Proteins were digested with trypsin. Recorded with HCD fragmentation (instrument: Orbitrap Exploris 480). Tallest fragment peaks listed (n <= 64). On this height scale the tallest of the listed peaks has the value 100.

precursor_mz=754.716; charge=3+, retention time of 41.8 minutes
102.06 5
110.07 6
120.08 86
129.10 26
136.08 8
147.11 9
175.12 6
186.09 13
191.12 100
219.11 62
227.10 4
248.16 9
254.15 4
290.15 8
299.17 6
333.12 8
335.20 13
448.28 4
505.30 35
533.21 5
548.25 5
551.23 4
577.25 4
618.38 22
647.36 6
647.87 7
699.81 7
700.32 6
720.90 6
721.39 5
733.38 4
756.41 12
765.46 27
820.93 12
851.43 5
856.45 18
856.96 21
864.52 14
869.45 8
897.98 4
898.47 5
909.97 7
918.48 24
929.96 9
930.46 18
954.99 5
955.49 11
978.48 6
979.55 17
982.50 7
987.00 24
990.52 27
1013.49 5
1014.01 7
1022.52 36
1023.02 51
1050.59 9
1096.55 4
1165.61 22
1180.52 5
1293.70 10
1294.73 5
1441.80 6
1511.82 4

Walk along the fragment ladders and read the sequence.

Precursor m/z = 754.716, charge = 3+, neutral mass = 2261.126 Da.

y ladder from the C-terminus, baseline water + proton = 19.018:
y1 147.11: +128.09 = K
y2 248.16: +101.05 = T
y3 335.20: +87.04 = S
y4 448.28: +113.08 = L/I
y5 505.30: +57.02 = G
y6 618.38: +113.08 = L/I
y7 765.46: +147.08 = F
y8 864.52: +99.06 = V
y9 979.55: +115.03 = D
y10 1050.59: +71.04 = A
y11 1165.61: +115.02 = D
y12 1293.70: +128.09 = K
y14 1511.82: +218.12 = a mass that would fit A + F
Intact peptide (MH+) less the final y ion: 750.31 = a stretch that the mass alone does not identify

b fragments, read from the N-terminus, starting with one proton (1.007):
b2 219.11: +218.10 = a mass that would fit A + F
b3 290.15: +71.04 = A
b5 551.23: +261.08 = a mass that would fit M(+15.99) + N

Given the precursor mass, the b ion at 551.23 and the y ion at 1511.82 break bonds that are 200.09 apart: a mass that would fit A + E

Combined: <218.10>A<261.08><200.09><218.12>KDADVFLGLSTK. These steps give only the mass of each gap. I and L are not distinguished.

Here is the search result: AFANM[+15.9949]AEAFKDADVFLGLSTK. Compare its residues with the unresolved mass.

Gap 218.10 -> AF (218.106)
Gap 261.08 -> NM[+15.9949] (261.078)
Gap 200.09 -> AE (200.080)
Gap 218.12 -> AF (218.106)
Peptide mass: 2261.104 Da (calculated).

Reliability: firm
Explained peaks: 191.12 = a2, 120.08 = imm. F, 219.11 = b2, 1023.02 = y19++ M+1, 1022.52 = y19++, 505.30 = y5, 765.46 = y7, 129.10 = y1-H2O, 987.00 = y18++, 1165.61 = y11, 618.38 = y6, 856.96 = y16++ M+1, 930.46 = y17++ M+1, 856.45 = y16++, 979.55 = y9, 864.52 = y8, 186.09 = int. AN, 335.20 = y3, 756.41 = y14++, 820.93 = y15++, 955.49 = y18-CH4SO++ M+1, 1293.70 = y12, 1050.59 = y10, 147.11 = y1, 929.96 = y17++, 248.16 = y2, 333.12 = int. ANM[+15.9949], 290.15 = b3, 647.87 = y12++ M+1, 699.81 = b13++, 1014.01 = y19-NH3++, 978.48 = y18-NH3++, 647.36 = y12++, 720.90 = y13++, 102.06 = imm. E, 954.99 = y18-CH4SO++, 1013.49 = y19-H2O++, 1511.82 = y14, 733.38 = p-CH4SO+++, 448.28 = y4, 551.23 = b5